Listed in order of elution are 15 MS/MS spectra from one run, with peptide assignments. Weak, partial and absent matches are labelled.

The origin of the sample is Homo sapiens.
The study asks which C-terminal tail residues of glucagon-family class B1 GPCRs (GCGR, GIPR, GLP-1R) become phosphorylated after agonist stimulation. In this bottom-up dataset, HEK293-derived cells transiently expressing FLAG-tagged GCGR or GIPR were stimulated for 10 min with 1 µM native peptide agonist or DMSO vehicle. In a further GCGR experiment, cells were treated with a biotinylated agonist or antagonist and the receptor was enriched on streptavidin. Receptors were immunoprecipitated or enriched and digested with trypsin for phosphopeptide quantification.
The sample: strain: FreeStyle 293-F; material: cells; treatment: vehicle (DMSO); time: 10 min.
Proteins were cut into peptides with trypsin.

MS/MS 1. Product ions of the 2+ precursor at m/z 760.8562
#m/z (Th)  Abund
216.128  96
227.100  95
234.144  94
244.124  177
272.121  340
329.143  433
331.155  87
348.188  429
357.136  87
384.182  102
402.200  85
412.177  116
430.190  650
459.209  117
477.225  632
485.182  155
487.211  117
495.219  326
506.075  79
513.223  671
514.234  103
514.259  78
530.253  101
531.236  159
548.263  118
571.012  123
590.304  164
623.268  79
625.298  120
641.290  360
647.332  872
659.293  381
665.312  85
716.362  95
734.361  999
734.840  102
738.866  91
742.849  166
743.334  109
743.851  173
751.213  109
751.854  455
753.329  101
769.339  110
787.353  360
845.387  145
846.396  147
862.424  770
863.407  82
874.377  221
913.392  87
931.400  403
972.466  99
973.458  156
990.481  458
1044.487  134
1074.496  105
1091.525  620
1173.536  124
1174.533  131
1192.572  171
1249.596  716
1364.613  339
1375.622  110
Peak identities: y2 +SK (234.144); y3 +N (348.188); y4 +E (477.225); y5 +I (590.304); y6 +G (647.332); y7 +S (734.361); y8 +Q (862.424); y9 +Q (990.481); y10 +T (1091.525); y11 +T (1192.572); y12 +G (1249.596); y12^2 (625.298); y13 +D (1364.613); b2 +(+57.02)-VD (272.121); b3 +G (329.143); b4 +T (430.190); b5 +T (531.236); b6 +Q (659.293); b7 +Q (787.353); b8 +S (874.377); b9 +G (931.400); b10 +I (1044.487); b11 +E (1173.536); y2-H2O (216.128); y3-NH3 (331.155); y4-H2O (459.209); y7-H2O (716.362); y8-NH3 (845.387); y9-H2O (972.466); y9-NH3 (973.458); y10-NH3 (1074.496); b4-H2O (412.177); b5-H2O (513.223); b6-H2O (641.290); b7-H2O (769.339); b9-H2O (913.392); a2 (244.124); p-H2O^2 (751.854); y8-NH3 isotope (846.396); b11 isotope (1174.533)
First choice: (+57.02)-VDGTTQQSGIENSK
Confidence: highly likely, 90%

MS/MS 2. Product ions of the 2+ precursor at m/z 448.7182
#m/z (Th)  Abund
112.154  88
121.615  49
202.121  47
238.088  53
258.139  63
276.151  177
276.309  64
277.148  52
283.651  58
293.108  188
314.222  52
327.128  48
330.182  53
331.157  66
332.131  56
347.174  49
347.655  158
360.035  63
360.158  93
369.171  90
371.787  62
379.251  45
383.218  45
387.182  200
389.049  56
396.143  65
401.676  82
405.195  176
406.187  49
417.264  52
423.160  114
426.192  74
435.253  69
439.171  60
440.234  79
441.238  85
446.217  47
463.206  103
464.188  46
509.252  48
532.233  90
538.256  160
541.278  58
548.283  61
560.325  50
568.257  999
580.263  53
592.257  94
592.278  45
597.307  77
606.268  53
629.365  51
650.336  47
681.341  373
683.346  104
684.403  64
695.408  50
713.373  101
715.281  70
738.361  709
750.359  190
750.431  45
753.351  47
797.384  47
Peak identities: y2 +EK (276.151); y3 +E (405.195); y4 +Y (568.257); y5 +I (681.341); y6 +G (738.361); y3-H2O (387.182)
First choice: (+57.02)-TGIYEEK
Confidence: highly likely, 85%
Close rivals: anything else, less likely, 15%

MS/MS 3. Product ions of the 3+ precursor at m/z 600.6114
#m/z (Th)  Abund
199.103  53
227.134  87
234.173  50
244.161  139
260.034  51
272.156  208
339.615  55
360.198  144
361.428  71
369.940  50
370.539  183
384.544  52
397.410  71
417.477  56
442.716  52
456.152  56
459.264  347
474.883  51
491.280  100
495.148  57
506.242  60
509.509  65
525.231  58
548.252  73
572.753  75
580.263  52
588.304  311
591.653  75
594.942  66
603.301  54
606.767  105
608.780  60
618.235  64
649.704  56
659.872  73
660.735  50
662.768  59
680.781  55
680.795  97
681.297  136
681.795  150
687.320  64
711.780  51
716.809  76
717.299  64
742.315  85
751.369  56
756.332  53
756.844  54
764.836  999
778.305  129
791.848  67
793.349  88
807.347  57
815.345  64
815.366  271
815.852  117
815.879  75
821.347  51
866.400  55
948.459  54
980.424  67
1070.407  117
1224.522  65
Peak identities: y3 +GQR (360.198); y4 +V (459.264); y5 +E (588.304); y6 +Y (751.369); y7 +D (866.400); y8 +N (980.424); y11^2 +HDQ (680.795); y13^2 +PA (764.836); y14^2 +T (815.366); b2 +(+57.02)-IT (272.156); b9^2 (525.231); b10^2 +Y (606.767); y13-NH3^2 (756.332); b11-NH3^2 (662.768); a2 (244.161); p-NH3^3 (594.942); y11^2 isotope (681.297); y11^2 2nd isotope (681.795)
First choice: (+57.02)-ITPAHDQNDYEVGQR
Confidence: highly likely, 85%
Close rivals: anything else, less likely, 15%

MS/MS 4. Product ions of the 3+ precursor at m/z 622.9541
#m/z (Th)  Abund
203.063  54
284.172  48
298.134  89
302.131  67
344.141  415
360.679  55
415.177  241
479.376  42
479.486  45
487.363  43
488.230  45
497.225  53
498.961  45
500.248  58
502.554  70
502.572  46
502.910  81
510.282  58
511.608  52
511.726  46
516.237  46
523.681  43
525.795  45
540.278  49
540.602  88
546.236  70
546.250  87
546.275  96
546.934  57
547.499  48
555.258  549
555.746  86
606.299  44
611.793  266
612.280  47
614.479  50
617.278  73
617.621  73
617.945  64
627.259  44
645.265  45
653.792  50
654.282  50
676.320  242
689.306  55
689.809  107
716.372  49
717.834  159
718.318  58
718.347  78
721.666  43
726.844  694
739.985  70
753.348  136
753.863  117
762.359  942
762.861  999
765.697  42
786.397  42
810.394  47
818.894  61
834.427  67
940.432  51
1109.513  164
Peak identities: y2 +HK (284.172); y8 (1109.513); y8^2 (555.258); y9^2 +L (611.793); y10^2 +E (676.320); y11^2 +T (726.844); y12^2 +A (762.359); y13^2 +I (818.894); b3 +DDI (344.141); b4 +A (415.177); b5 +T (516.237); b6 +E (645.265); y11-H2O^2 (717.834); y12-H2O^2 (753.348); y12-NH3^2 (753.863); y13-NH3^2 (810.394); b6-H2O (627.259); a2 (203.063); a5 (488.230); p-NH3^3 (617.278); internal ATE (302.131); y12^2 isotope (762.861)
First choice: DDIATELPC(+57.02)HHFFHK
Confidence: almost certain, 99%

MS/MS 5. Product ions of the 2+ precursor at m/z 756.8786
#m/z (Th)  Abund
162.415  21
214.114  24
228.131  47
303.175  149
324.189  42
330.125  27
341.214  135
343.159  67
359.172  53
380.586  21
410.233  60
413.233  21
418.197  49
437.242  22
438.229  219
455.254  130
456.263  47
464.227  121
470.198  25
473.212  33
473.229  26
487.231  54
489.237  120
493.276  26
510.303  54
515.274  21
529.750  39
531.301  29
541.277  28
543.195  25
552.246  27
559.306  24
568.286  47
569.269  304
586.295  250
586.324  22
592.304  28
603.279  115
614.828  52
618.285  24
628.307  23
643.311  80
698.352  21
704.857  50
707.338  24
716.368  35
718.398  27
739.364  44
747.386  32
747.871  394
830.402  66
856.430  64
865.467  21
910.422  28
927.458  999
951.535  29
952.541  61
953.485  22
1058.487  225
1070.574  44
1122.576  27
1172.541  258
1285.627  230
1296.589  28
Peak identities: -
First choice: no reliable match

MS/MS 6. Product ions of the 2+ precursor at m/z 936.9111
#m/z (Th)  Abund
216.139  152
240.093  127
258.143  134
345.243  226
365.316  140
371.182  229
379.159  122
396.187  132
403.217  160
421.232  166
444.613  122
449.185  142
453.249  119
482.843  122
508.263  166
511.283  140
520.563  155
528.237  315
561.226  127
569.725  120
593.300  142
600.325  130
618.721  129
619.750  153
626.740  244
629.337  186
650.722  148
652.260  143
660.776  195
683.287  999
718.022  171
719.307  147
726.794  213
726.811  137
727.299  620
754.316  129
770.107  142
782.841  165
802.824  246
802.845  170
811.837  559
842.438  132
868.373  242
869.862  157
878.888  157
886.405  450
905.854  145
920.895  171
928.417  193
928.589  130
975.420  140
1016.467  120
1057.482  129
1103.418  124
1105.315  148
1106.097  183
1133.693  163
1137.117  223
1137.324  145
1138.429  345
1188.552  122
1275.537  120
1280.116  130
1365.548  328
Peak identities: y4 (421.232); y5 +S (508.263); b5 (528.237); b10 (1138.429); b12 +NL (1365.548); y4-H2O (403.217); p-NH3^2 (928.417)
First choice: TPQNSADC(+57.02)TYNLSSTLT
Confidence: more likely than not, 75%
Close rivals: anything else, less likely, 25%

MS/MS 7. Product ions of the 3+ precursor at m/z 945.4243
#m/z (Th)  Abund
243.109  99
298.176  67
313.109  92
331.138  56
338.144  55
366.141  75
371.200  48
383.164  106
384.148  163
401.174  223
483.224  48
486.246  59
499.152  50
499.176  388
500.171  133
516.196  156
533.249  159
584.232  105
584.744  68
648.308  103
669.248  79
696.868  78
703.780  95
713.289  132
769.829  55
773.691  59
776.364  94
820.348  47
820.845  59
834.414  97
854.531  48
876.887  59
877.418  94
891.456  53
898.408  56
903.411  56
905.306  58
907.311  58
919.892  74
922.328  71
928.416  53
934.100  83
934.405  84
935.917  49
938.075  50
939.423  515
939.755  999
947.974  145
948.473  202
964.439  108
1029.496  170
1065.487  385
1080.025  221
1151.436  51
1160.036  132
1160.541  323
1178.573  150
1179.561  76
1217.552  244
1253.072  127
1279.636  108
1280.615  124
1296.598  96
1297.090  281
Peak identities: y3 +SHK (371.200); y5 +YN (648.308); y6 +Q (776.364); y7 +T (877.418); y8 +S (964.439); y9 +T (1065.487); y9^2 (533.249); y10 +L (1178.573); y11 +T (1279.636); y12^2 +L (696.868); y15^2 +SST (834.414); y17^2 +NL (947.974); y18^2 +Y (1029.496); y19^2 +T (1080.025); y20^2 +C(+57.02) (1160.036); y21^2 +D (1217.552); y22^2 +A (1253.072); y23^2 +S (1296.598); b2 +QN (243.109); b4 +SA (401.174); b5 +D (516.196); y10-H2O (1160.541); b3-NH3 (313.109); b4-H2O (383.164); b4-NH3 (384.148); b5-NH3 (499.176); b8-H2O (922.328); p-H2O^3 (939.423); p-NH3^3 (939.755); y17^2 isotope (948.473); y23^2 isotope (1297.090)
First choice: QNSADC(+57.02)TYNLSSTLTLTSTQYNSHK
Confidence: almost certain, 99%

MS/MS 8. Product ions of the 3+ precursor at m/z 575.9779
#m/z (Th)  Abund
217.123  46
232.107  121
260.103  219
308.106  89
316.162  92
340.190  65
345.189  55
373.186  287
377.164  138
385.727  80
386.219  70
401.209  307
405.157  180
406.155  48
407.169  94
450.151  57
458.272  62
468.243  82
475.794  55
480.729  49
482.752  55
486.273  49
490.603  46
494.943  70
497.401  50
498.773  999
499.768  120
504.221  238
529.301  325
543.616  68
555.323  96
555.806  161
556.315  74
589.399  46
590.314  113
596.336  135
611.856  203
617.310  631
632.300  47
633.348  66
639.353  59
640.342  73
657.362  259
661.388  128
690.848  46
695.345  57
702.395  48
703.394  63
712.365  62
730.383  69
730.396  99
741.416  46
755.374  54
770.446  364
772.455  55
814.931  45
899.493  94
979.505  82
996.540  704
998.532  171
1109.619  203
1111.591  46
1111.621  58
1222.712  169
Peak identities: y3 +PER (401.209); y4 +K (529.301); y5 +Q (657.362); y6 +I (770.446); y6^2 (385.727); y7 +E (899.493); y8 +P (996.540); y8^2 (498.773); y9 +L (1109.619); y9^2 (555.323); y10 +I (1222.712); y10^2 (611.856); y11^2 +V (661.388); y12^2 +C(+57.02) (741.416); y13^2 +F (814.931); b3 +PFC(+57.02) (405.157); b4 +V (504.221); b5 +I (617.310); b6 +L (730.396); y5-H2O (639.353); y5-NH3 (640.342); y8-NH3 (979.505); b12-NH3^2 (703.394); a3 (377.164); a6 (702.395); internal C(+57.02)V (260.103); internal FC(+57.02) (308.106); internal C(+57.02)VI (373.186); internal FC(+57.02)V (407.169); internal PEIQ (468.243); internal C(+57.02)VIL (486.273); internal PEIQK (596.336)
First choice: PFC(+57.02)VILPEIQKPER
Confidence: almost certain, 99%

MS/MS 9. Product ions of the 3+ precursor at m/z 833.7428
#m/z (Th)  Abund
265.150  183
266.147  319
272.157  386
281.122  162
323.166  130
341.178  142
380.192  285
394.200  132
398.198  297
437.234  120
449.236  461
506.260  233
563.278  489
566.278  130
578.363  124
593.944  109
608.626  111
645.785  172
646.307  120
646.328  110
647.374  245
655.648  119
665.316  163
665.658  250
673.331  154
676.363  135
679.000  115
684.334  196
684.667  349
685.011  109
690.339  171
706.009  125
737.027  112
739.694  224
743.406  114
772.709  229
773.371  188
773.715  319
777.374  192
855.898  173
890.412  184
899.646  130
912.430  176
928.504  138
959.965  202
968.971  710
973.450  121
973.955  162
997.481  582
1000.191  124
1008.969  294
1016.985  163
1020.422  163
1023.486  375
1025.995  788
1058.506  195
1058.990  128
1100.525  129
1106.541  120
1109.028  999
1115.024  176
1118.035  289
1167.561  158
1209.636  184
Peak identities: y2 +VF (265.150); y4 +PS (449.236); y5 +G (506.260); y6 +G (563.278); y7 +L (676.363); y12 (1209.636); b3 +TVA (272.157); b12^2 (645.785); b16^2 (855.898); b17^2 +L (912.430); b18^2 +L (968.971); b19^2 +G (997.481); b20^2 +G (1025.995); b22^2 +PS (1118.035); b23^2 +V (1167.561); b18-H2O^2 (959.965); b20-H2O^2 (1016.985); b22-H2O^2 (1109.028); internal GPSV (341.178); internal PPEL (437.234); internal PPPELL (647.374)
First choice: TVAPSTC(+57.02)SKPTC(+57.02)PPPELLGGPSVF
Confidence: highly likely, 90%

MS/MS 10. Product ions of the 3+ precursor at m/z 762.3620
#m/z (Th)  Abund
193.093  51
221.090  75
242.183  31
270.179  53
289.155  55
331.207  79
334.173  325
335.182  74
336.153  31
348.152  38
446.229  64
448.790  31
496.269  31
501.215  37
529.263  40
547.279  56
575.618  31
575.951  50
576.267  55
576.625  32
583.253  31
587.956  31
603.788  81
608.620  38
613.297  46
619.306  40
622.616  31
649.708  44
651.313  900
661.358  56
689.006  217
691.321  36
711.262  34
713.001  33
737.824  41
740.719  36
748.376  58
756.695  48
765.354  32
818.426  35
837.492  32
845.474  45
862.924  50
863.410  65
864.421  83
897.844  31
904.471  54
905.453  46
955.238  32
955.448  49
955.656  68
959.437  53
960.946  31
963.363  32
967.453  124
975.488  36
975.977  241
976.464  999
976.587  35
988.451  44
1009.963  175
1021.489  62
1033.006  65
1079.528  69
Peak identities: -
First choice: unassigned

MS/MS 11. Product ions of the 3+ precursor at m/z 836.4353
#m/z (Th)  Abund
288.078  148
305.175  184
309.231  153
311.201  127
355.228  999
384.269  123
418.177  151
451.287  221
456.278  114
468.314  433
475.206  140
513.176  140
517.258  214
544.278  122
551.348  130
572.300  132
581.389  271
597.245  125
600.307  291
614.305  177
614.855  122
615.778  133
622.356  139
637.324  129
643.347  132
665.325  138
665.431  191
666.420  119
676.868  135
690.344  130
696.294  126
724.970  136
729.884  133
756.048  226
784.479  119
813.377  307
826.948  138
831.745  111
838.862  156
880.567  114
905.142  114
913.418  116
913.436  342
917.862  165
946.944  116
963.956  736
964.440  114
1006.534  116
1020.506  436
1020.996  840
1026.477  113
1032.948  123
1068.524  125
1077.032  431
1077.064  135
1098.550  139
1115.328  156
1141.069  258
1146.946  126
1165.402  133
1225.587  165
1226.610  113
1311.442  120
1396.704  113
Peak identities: y3 +TGK (305.175); y5 +PD (517.258); y8 +VHC(+57.02) (913.418); y11 +QAI (1225.587); y15^2 (813.377); y17^2 +TV (913.436); y18^2 +T (963.956); y19^2 +L (1020.506); y20^2 +L (1077.032); y21^2 +Q (1141.069); b3 +ILQ (355.228); b4 +L (468.314); b5 +L (581.389); y20-NH3^2 (1068.524); b4-NH3 (451.287); internal DDG (288.078); internal QLLT (456.278)
First choice: ILQLLTTVDDGIQAIVHC(+57.02)PDTGK
Confidence: highly likely, 90%

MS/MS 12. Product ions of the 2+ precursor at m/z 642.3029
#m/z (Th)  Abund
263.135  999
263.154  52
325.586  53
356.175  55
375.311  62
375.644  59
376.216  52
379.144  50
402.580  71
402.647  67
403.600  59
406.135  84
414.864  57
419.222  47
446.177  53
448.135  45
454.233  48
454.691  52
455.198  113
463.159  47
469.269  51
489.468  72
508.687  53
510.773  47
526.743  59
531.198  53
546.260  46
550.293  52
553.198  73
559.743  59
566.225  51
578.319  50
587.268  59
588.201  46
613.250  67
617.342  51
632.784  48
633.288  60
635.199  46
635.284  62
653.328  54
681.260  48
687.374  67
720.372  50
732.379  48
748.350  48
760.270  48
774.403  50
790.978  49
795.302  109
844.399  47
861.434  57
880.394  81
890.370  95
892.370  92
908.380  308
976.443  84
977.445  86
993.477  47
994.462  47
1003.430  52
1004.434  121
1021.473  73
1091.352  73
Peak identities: y2 +PF (263.135); y3 +L (376.216); b4 (406.135); b5 +F (553.198); b6 +Q (681.260); b7 +N (795.302); b8 +L (908.380); b9 +L (1021.473); y7-NH3 (861.434); b8-H2O (890.370); b9-NH3 (1004.434); p-H2O^2 (633.288); internal QNLL (469.269)
First choice: C(+57.02)SSAFQNLLPF
Confidence: almost certain, 99%

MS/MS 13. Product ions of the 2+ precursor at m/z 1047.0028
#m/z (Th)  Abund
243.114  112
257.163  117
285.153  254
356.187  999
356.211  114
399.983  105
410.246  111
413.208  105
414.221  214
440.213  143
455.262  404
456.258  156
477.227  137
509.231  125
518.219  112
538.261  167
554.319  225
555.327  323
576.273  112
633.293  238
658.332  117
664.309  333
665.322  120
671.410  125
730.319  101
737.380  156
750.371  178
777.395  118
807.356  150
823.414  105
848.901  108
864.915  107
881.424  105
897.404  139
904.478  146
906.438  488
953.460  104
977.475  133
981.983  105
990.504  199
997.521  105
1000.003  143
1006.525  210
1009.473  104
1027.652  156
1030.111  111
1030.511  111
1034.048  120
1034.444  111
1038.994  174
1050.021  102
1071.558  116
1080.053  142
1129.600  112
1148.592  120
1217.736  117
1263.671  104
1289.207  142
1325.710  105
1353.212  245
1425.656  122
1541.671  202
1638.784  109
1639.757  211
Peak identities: y6 (664.309); y7 +I (777.395); y8 +E (906.438); y9 +A (977.475); y12 +DFW (1425.656); y14 +VN (1638.784); b2 +(+57.02)-LN (285.153); b3 +A (356.187); b4 +V (455.262); b5 +V (554.319); y17-NH3^2 (953.460); a2 (257.163)
First choice: (+57.02)-LNAVVNDFWAEISESVDK
Confidence: more likely than not, 75%
Close rivals: anything else, less likely, 25%

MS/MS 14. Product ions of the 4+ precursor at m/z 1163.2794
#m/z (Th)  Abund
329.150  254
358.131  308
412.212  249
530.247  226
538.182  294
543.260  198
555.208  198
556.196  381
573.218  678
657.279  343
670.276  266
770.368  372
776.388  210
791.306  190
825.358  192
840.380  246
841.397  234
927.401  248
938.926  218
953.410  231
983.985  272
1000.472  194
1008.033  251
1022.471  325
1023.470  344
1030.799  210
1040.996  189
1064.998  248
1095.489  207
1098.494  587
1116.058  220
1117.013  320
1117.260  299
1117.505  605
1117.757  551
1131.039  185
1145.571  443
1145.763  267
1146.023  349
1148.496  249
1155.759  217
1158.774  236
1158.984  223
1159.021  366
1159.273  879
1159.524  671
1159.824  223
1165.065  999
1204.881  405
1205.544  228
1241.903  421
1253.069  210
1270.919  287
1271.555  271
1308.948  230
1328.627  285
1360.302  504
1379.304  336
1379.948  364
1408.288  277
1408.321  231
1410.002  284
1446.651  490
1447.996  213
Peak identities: -
First choice: unidentified

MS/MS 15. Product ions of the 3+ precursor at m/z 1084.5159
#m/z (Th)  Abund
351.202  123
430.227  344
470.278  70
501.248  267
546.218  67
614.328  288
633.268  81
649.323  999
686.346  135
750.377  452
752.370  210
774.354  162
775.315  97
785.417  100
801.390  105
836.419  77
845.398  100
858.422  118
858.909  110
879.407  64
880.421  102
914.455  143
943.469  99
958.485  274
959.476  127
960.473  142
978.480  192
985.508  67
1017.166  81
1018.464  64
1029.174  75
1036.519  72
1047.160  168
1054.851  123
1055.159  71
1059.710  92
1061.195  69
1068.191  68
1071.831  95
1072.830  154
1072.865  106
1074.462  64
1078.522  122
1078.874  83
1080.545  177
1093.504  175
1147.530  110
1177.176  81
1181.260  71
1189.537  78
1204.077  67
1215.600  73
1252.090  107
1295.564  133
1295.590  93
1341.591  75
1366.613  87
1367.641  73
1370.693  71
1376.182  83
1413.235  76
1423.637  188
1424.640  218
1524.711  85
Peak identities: y3 +FGK (351.202); y6 +PSN (649.323); y7 +T (750.377); y8 +E (879.407); y9 +V (978.480); y10 +D (1093.504); y12 +DS (1295.564); y13 +A (1366.613); y14 +G (1423.637); y22^2 (1147.530); y23^2 +L (1204.077); b4 (501.248); b5 +L (614.328); b6 +C(+57.02) (774.354); b7 +A (845.398); b8 +L (958.485); y9-H2O (960.473); y26-NH3^2 (1367.641); p-H2O^3 (1078.522); y14 isotope (1424.640)
First choice: LC(+57.02)QVLC(+57.02)ALGN(+0.98)QLC(+57.02)ALLGADSDVETPSNFGK
Confidence: about even, 45%
Close rivals: LC(+57.02)QVLC(+57.02)ALGNQLC(+57.02)ALLGADSDVETPSNFGK with an M+1 precursor, less likely, 20%; LC(+57.02)QVLC(+57.02)ALGNQ(+0.98)LC(+57.02)ALLGADSDVETPSNFGK, less likely, 10%; anything else, less likely, 25%